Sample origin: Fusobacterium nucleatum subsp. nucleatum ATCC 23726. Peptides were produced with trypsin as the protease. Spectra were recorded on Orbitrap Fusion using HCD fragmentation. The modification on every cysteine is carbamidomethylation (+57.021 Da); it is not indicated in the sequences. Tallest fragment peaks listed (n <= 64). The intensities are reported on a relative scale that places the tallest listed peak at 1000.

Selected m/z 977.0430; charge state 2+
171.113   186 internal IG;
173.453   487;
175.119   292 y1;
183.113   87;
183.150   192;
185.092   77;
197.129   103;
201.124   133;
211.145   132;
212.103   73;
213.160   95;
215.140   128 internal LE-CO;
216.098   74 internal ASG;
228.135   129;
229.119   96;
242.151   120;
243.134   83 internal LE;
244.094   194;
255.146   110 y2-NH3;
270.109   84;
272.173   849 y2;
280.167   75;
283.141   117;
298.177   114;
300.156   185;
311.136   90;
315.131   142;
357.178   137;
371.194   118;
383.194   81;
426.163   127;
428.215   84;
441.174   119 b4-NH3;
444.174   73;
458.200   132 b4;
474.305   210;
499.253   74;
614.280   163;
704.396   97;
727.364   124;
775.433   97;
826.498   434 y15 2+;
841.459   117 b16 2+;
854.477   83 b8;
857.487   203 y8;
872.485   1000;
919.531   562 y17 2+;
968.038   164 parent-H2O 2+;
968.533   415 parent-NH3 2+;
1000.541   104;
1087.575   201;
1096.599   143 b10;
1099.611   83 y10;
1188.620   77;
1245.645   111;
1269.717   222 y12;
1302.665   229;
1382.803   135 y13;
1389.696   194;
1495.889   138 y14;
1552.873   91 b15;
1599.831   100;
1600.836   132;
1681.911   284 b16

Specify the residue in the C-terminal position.
Arginine (R)

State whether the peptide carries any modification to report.
No reportable modification.

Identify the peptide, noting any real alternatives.
1. DADRIIGLLEASGIKEPR | very high, 99%

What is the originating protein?
Septum site-determining protein MinD (minD, D5RC51), residues 152 to 169.